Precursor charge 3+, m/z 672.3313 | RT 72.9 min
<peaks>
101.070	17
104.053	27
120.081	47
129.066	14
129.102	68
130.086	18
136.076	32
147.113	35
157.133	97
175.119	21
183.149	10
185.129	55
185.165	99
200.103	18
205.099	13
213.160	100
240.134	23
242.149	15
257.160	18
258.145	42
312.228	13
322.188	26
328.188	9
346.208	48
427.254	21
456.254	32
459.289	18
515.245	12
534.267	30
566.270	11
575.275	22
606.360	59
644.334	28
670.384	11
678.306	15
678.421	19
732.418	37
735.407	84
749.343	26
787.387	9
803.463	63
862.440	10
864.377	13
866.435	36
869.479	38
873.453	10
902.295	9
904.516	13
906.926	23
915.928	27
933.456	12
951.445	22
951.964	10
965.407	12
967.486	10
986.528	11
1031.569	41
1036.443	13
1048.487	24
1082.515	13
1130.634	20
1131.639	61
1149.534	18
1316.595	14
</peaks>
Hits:
1. LAGAEKEYADTMEFLAQK, 99%
Formula: C89H139N21O30S
Precursor error: +0.2 ppm
Intensity explained: 53%
Bond coverage: 14 of 17
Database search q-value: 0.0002
Species: Drosophila melanogaster
Residues whose order the peaks leave open: A4-E5, K6-E7, A16-Q17
Fragment ions: 147.11 [y1+ +K] | 346.21 [y3+ +AQ] | 459.29 [y4+ +L] | 606.36 [y5+ +F] | 735.41 [y6+ +E] | 866.44 [y7+ +M] | 967.49 [y8+ +T] | 1082.52 [y9+ +D] | 1316.60 [y11+ +YA] | 787.39 [y13++ +KE] | 915.93 [y16++ +GAE] | 951.45 [y17++ +A] | 185.13 [b2+ +LA] | 242.15 [b3+ +G] | 862.44 [b8+] | 933.46 [b9+ +A] | 1048.49 [b10+ +D] | 1149.53 [b11+ +T] | 575.28 [b11++] | 129.10 [y1-H2O+] | 130.09 [y1-NH3+] | 257.16 [y2-H2O+] | 258.15 [y2-NH3+] | 906.93 [y16-H2O++] | 566.27 [b11-H2O++] | 157.13 [a2+] | 129.07 [int(AG)] | 200.10 [int(AQ)] | 101.07 [Q immonium] | 104.05 [M immonium] | 120.08 [F immonium] | 136.08 [Y immonium]
Likely interfering peptide: LVVDIATLNTGVK (2+, m/z 671.90): 213.16 [b2+] | 312.23 [b3+] | 427.25 [b4+] | 732.42 [y7+] | 803.46 [y8+] | 1031.57 [y10+] | 1130.63 [y11+]

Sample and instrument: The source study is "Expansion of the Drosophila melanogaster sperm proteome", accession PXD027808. Origin (species): Drosophila melanogaster. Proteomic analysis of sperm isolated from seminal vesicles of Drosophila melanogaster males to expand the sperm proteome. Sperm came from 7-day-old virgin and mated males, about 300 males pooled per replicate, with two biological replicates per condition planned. Sample conditions: strain: w1118; material: sperm from seminal vesicles; time: 7 days old; medium: cornmeal medium. Proteolysis: trypsin. The experiment used Q Exactive as its mass spectrometer.